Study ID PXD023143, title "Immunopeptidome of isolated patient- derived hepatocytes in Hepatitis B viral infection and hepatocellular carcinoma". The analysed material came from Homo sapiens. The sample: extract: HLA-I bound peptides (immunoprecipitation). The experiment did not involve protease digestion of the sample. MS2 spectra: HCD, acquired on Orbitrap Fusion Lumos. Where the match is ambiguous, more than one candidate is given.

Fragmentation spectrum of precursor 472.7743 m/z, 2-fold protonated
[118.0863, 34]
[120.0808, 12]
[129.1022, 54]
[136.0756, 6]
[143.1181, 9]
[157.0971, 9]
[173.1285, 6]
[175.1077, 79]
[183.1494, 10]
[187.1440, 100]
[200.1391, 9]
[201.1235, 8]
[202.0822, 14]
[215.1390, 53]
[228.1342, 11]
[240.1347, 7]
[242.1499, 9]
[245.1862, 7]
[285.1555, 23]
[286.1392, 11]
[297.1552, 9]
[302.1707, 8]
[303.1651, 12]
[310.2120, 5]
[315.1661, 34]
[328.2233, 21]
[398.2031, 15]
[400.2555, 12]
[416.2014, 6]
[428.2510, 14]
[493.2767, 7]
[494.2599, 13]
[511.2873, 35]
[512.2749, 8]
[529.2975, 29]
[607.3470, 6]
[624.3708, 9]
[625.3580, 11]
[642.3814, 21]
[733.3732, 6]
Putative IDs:
#1 TLLSNIQGV - 0.80
#2 TIINSLQGV - 0.15
More than one peptide fits the precursor and some of the fragments.
Measured neutral mass: 943.534 Da
Ions assigned (top candidate):
[118.0863, 34] y1
[120.0808, 12] n/a
[129.1022, 54] n/a
[136.0756, 6] n/a
[143.1181, 9] n/a
[157.0971, 9] y2-H2O
[173.1285, 6] internal-LS-CO
[175.1077, 79] y2
[183.1494, 10] n/a
[187.1440, 100] a2
[200.1391, 9] internal-NI-CO
[201.1235, 8] internal-LS
[202.0822, 14] internal-SN
[215.1390, 53] b2
[228.1342, 11] internal-NI
[240.1347, 7] n/a
[242.1499, 9] internal-IQ
[245.1862, 7] n/a
[285.1555, 23] y3-H2O
[286.1392, 11] y3-NH3
[297.1552, 9] internal-LSN-H2O
[302.1707, 8] n/a
[303.1651, 12] y3
[310.2120, 5] b3-H2O
[315.1661, 34] internal-LSN
[328.2233, 21] b3
[398.2031, 15] n/a
[400.2555, 12] n/a
[416.2014, 6] n/a
[428.2510, 14] internal-LLSN
[493.2767, 7] n/a
[494.2599, 13] n/a
[511.2873, 35] b5-H2O
[512.2749, 8] b5-NH3
[529.2975, 29] b5
[607.3470, 6] n/a
[624.3708, 9] b6-H2O
[625.3580, 11] b6-NH3
[642.3814, 21] b6
[733.3732, 6] n/a